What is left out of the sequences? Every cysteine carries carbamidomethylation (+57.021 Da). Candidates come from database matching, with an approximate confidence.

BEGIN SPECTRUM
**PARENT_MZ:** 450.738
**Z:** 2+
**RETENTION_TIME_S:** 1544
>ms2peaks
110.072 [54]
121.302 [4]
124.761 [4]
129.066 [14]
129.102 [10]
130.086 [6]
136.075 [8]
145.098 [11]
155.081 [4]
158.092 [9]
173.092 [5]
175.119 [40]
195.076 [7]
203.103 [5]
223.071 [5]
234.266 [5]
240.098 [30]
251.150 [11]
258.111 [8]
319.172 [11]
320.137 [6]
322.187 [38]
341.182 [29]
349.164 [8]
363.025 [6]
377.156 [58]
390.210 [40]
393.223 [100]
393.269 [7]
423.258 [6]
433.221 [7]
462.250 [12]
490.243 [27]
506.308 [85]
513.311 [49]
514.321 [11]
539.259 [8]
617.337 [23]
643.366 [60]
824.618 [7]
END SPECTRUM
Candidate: QQ[Deamidated]HLAFR
Probability: 60%
Not ruled out: Q[Deamidated]QHLAFR (40%)
The peaks do not settle the modification site.
From protein: Pre-rRNA-processing protein TSR1 homolog (TSR1, Q2NL82); Protein positions: 241-247; Organism: Homo sapiens
What each peak is for the leading candidate: 110.07 H immonium; 158.09 y1-NH3; 175.12 y1; 240.10 b2-H2O; 251.15 internal-HL; 258.11 b2; 322.19 y2; 377.16 b3-H2O; 393.22 y3; 490.24 b4-H2O; 506.31 y4; 643.37 y5

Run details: Sample origin: Homo sapiens. The proteins were cleaved with trypsin. Ion dissociation was performed by HCD.